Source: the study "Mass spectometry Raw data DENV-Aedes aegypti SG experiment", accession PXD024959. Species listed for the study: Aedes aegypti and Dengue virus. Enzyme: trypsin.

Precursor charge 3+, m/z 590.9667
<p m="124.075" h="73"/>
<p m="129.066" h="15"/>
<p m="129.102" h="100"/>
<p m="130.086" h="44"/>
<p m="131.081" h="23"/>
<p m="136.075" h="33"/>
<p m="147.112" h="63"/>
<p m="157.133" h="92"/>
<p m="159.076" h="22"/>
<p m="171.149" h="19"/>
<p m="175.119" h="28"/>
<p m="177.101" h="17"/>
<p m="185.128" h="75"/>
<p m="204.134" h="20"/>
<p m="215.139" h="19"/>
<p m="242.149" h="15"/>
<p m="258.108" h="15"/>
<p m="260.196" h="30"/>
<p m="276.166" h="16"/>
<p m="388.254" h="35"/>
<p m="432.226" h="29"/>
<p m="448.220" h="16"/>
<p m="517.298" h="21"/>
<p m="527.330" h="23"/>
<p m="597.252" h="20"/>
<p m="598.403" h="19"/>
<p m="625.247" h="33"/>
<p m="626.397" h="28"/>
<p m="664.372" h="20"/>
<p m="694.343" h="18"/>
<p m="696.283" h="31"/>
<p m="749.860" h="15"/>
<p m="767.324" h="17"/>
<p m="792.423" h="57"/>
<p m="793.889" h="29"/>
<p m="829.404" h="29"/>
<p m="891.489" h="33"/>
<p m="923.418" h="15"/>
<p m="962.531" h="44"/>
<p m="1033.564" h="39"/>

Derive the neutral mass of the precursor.
Applying (m/z − 1.00728) × 3 yields 1769.878 Da.

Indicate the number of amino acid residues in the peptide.
The peptide has 18 residues.

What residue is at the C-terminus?
Lysine [K].

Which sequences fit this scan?
IAAQC(+57.02)GHAAVGAFEGALK
Confidence in the match: 90%

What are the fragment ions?
129.066 int GA, 129.102 y1-H2O+, 130.086 y1-NH3+, 147.112 y1+, 157.133 a2+, 185.128 b2+, 242.149 int AAV, 258.108 int EGA, 260.196 y2+, 388.254 y4+, 517.298 y5+, 694.343 y14++, 749.860 y15-NH3++, 792.423 y8+, 793.889 y16++, 829.404 y17++, 891.489 y9+, 962.531 y10+, 1033.564 y11+